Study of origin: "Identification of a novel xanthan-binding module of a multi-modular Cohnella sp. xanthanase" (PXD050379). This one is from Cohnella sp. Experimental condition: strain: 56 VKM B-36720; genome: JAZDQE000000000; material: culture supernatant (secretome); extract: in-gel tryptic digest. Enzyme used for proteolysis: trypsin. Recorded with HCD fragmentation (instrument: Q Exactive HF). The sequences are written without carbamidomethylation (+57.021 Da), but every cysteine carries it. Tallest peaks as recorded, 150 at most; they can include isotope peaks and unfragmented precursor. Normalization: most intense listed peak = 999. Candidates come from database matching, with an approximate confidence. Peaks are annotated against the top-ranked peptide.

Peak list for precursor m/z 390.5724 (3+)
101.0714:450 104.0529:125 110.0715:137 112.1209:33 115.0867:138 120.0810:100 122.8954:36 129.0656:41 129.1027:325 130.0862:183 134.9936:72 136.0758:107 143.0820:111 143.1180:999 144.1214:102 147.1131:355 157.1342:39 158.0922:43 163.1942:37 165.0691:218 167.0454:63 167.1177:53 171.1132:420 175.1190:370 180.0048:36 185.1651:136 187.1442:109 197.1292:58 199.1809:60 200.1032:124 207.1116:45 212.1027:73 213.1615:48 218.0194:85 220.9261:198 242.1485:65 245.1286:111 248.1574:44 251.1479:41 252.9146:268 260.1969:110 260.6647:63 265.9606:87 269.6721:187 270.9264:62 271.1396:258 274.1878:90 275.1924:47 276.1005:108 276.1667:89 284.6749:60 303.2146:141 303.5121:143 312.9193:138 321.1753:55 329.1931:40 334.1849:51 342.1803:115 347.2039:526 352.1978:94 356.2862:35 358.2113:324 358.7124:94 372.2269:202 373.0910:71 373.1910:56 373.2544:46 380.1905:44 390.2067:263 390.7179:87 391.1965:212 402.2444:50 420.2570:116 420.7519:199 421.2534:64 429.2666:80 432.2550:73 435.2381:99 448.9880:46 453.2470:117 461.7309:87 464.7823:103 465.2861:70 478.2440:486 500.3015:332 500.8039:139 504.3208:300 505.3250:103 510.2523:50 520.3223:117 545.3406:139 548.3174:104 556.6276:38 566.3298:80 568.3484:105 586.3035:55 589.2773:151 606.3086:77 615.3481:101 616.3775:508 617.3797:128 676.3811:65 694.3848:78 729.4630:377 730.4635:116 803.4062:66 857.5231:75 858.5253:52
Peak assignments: 143.1180 -> a(2); 616.3775 -> y(5); 101.0714 -> immonium Q; 171.1132 -> b(2); 729.4630 -> y(6); 175.1190 -> y(1); 500.3015 -> y(9)^2+; 271.1396 -> internal-AAQ; 420.7519 -> y(7)-17^2+; 303.2146 -> y(2); 500.8039 -> y(9)^2+ 13C; 545.3406 -> y(4); 617.3797 -> y(5) 13C; 420.2570 -> y(7)-18^2+; 730.4635 -> y(6) 13C; 464.7823 -> y(8)^2+; 144.1214 -> a(2) 13C; 429.2666 -> y(7)^2+; 857.5231 -> y(7); 432.2550 -> y(3); 465.2861 -> y(8)^2+ 13C; 242.1485 -> b(3); 421.2534 -> y(7)-17^2+ 13C; 858.5253 -> y(7) 13C; 158.0922 -> y(1)-17
Interpretation: AVAAQIAIEKR
Est. probability: 0.99
Matched intensity: 36% | Bonds covered: 9 of 10 | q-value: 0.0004 | Precursor neutral mass: 1168.695 Da | Stretches of unproven order: A1-V2